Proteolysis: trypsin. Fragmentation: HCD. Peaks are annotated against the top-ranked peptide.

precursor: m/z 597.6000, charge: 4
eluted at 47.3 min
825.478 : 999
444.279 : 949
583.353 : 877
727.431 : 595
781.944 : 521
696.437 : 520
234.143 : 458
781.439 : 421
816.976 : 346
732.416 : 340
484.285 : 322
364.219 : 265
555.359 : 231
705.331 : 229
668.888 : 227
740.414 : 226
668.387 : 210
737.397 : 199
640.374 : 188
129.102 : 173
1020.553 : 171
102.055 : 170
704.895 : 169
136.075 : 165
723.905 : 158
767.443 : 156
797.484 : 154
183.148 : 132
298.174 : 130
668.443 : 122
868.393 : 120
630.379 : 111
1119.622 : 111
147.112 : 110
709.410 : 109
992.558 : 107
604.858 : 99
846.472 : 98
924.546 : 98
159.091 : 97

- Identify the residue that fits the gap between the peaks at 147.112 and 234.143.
  The interval measures 87.031 and matches serine (S), residue mass 87.032.

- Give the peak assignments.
  102.055 = a1 | 129.102 = y1-H2O | 147.112 = y1 | 234.143 = y2 | 298.174 = internal PIS | 364.219 = y7 2+ | 444.279 = y4 | 484.285 = b4 | 555.359 = a5 | 583.353 = b5 | 630.379 = y6 | 668.387 = y12 2+ | 668.443 = a6 | 668.888 = b11 2+ | 696.437 = b6 | 723.905 = y13-NH3 2+ | 727.431 = y7 | 732.416 = y13 2+ | 781.439 = b13 2+ | 781.944 = y14 2+ | 797.484 = a7 | 825.478 = b7 | 846.472 = y15 2+ | 924.546 = b8

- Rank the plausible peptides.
  ERVVVLEVQQRPQVPSVPISK
Match confidence: secure

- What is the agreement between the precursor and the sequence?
  We calculate m/z 597.5997, so the error is +0.5 ppm.

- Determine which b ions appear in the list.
  b4, b5, b6, b7, b8, b11 and b13.

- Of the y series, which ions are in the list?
  y1, y2, y4, y6, y7, y12, y13, y14 and y15.